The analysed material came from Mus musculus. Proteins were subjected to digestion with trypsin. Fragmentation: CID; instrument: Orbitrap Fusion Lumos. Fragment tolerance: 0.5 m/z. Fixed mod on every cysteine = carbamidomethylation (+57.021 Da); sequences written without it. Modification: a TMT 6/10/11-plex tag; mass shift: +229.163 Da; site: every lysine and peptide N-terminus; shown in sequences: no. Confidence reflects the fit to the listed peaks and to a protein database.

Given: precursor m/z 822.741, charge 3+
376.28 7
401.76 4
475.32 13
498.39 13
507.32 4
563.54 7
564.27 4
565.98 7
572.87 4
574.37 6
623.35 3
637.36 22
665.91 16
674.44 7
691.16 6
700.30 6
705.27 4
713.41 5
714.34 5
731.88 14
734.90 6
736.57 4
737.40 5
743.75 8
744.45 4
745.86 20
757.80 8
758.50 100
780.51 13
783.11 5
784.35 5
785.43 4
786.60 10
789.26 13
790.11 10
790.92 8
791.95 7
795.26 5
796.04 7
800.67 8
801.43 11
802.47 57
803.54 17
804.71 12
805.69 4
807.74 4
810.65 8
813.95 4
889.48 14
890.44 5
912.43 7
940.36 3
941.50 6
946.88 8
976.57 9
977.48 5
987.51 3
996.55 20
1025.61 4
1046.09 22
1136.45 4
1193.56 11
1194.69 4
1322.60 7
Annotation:
y_5: 802.47
b_9²⁺: 637.36
b_17²⁺: 1046.09
b_16²⁺: 996.55
b_11²⁺: 745.86
y_5 M+1: 803.54
b_10²⁺: 665.91
y_6: 889.48
y_2: 475.32
b_12²⁺: 789.26
b_7-H2O²⁺: 498.39
b_12-H2O²⁺: 780.51
y_9: 1193.56
y_7: 976.57
b_15²⁺: 946.88
y_1: 376.28
b_6: 912.43
y_10: 1322.60
y_15²⁺: 941.50
y_3: 574.37
b_4: 713.41
b_5: 784.35
y_6 M+1: 890.44
y_7 M+1: 977.48
b_7²⁺: 507.32
b_8²⁺: 572.87
y_5²⁺: 401.76
y_9 M+1: 1194.69
Rank 1: AM[Oxidation]HQAQTMEGCSSPMVVK
ID confidence: 98%
Molecular formula: C96[13C]8H174N26[15N]2O32S4
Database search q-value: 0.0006
Protein: CUGBP Elav-like family member 1 (Celf1, P28659)